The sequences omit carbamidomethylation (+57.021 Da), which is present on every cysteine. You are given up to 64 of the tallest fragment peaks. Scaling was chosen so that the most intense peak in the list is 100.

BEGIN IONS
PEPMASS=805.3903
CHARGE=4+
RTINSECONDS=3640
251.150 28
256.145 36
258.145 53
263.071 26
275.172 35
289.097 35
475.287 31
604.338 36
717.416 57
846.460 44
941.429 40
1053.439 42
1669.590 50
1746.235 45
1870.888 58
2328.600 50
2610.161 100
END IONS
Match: IHESIVM(ox)DLCQVFDQELDALEIETVQK
Probability: 90%
Mods: oxidation on M7 | Formula: C139H224N34O49S2 | Calculated monoisotopic mass: 3217.5523 Da | Share of listed intensity explained: 50% | Bond coverage: 7 of 26 | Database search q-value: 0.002 | Source protein: Pre-mRNA-processing-splicing factor 8 (PRPF8, Q6P2Q9) | Protein's organism: Homo sapiens | Order taken from the database: I1-H2, E3-D8, L9-L20, T24-V25, Q26-K27
Labelled peaks:
275.17 → y2
475.29 → y4
604.34 → y5
717.42 → y6
846.46 → y7
251.15 → b2
941.43 → b8
258.15 → y2-NH3
263.07 → internal M(ox)D
289.10 → internal CQ

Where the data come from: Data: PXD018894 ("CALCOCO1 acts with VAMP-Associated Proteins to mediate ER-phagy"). Derived from Homo sapiens. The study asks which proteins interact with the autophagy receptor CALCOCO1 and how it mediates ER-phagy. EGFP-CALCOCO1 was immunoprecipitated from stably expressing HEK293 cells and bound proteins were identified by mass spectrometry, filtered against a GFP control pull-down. The sample: strain: Flp-In T-REx HEK293; material: cell lysate; genotype: stable expression of EGFP-CALCOCO1; treatment: bait: EGFP-CALCOCO1; extract: GFP immunoprecipitate. Protein cleavage by trypsin. Instrument: Q Exactive, HCD.